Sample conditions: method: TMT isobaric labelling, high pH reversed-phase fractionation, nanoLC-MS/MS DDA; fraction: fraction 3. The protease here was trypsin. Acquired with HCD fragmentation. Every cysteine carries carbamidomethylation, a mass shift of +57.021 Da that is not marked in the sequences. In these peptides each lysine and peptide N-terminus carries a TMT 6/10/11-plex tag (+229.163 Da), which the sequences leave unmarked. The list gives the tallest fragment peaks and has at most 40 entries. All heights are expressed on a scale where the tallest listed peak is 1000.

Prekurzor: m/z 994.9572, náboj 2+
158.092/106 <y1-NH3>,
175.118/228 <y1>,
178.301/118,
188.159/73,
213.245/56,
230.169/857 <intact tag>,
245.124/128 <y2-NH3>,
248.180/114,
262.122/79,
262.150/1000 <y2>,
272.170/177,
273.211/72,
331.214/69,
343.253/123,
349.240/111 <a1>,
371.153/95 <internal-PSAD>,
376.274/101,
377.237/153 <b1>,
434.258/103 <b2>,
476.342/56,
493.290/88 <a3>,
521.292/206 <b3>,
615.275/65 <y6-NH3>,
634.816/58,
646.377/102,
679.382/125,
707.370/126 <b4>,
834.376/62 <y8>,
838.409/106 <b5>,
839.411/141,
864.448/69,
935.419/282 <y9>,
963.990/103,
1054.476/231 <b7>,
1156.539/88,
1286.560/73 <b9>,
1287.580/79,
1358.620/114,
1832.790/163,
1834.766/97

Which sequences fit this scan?
FGSWMTDTMAPSADSR - 99%